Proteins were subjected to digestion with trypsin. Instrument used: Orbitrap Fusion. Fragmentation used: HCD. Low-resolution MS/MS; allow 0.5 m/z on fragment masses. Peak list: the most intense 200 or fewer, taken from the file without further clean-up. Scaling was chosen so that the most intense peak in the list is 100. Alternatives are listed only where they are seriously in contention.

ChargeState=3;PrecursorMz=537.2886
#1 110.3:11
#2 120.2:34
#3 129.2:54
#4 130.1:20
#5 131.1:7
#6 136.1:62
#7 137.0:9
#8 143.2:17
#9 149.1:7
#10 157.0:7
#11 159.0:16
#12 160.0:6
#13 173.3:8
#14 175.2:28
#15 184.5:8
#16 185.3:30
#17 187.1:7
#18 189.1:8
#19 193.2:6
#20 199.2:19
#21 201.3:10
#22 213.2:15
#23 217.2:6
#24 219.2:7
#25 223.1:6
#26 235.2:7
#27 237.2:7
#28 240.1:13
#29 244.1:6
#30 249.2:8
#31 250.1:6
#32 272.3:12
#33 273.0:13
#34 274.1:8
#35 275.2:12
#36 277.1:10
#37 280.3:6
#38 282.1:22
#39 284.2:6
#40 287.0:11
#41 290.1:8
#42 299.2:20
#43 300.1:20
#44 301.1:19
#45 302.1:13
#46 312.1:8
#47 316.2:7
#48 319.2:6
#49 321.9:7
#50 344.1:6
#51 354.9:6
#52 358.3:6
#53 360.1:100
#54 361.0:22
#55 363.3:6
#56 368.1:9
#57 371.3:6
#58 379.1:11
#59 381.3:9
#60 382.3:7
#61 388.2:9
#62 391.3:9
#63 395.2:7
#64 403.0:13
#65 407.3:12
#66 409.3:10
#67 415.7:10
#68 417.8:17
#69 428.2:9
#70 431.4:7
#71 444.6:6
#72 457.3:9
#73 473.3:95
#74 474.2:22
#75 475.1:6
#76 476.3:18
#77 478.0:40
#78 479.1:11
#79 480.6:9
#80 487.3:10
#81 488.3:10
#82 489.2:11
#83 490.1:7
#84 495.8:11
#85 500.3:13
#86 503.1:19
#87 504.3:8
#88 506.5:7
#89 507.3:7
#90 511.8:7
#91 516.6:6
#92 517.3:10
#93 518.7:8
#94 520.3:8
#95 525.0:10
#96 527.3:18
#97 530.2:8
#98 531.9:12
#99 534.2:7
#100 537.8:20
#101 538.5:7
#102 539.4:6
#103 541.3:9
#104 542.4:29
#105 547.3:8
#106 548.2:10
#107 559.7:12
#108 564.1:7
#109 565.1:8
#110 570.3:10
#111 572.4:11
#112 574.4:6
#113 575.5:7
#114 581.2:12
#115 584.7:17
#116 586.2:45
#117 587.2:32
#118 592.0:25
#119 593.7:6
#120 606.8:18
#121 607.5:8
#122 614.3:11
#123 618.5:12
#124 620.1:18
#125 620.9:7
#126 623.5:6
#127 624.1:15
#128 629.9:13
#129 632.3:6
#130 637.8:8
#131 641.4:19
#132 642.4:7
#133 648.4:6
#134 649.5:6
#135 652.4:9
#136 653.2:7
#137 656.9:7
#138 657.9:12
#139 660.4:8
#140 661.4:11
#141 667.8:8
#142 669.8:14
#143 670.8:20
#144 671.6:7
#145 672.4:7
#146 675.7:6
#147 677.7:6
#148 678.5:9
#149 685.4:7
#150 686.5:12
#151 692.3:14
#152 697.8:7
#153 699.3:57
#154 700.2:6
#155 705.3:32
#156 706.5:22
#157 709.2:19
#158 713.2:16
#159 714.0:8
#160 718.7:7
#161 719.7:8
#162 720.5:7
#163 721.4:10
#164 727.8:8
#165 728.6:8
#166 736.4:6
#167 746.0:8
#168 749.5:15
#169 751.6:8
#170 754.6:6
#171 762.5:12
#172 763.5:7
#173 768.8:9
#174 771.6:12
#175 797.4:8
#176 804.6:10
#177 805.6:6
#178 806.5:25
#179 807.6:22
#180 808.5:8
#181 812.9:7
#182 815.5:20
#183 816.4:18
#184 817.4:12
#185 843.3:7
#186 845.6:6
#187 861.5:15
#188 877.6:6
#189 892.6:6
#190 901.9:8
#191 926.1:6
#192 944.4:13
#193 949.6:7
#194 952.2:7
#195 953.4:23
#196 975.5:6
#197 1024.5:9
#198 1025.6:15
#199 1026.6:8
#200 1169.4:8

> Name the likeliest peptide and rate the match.
1) YHLQYVGYLIGQR (confident)

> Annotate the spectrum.
y1	175.2
y3	360.1
y4	473.3
y5	586.2
y6	749.5
y7	806.5
b5	705.3
b7	861.5
b8	1024.5
immonium Y	136.1
y3 iso1	361.0
y4 iso1	474.2

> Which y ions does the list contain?
y1, y3, y4, y5, y6 and y7.

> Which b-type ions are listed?
b5, b7 and b8.

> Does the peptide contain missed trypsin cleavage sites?
It has none.

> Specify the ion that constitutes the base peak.
That peak, m/z 360.1, is y3: the last 3 residues (GQR), charge 1+.